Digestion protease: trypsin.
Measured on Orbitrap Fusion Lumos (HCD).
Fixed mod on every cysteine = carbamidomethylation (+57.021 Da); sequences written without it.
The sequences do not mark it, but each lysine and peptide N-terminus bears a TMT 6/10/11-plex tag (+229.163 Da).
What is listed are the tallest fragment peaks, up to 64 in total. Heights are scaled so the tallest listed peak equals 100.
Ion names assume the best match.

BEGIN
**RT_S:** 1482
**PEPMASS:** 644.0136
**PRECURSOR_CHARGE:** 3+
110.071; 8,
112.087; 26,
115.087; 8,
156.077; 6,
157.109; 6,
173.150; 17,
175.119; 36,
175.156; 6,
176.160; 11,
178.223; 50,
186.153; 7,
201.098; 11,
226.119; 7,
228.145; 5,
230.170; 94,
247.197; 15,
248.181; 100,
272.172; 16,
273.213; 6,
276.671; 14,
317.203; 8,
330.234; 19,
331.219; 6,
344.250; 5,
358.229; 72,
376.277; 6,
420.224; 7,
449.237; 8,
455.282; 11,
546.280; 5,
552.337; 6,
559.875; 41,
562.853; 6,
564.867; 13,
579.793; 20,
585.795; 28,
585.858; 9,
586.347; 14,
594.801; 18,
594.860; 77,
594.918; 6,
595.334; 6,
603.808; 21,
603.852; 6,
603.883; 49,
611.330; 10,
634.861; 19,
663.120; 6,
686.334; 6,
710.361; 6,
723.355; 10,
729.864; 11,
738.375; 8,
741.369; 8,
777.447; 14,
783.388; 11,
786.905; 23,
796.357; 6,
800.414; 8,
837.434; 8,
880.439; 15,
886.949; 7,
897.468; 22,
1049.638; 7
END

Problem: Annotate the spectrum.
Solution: imm R-NH3 at 112.087, y1-H2O at 157.109, y1 at 175.119, cleaved tag at 230.170, a1 at 330.234, y2 at 331.219, b1 at 358.229, int. PPPQ at 420.224, y8++ at 449.237, b2 at 455.282, b3 at 552.337, y6-NH3 at 686.334, y13-NH3++ at 729.864, y13++ at 738.375, b5 at 777.447, y7-NH3 at 783.388, y14++ at 786.905, y7 at 800.414, y8-NH3 at 880.439, y8 at 897.468

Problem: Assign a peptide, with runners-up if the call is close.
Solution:
  QPPPQQQPPSGNNRR, probability 99%

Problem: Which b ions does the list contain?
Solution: b1, b2, b3 and b5.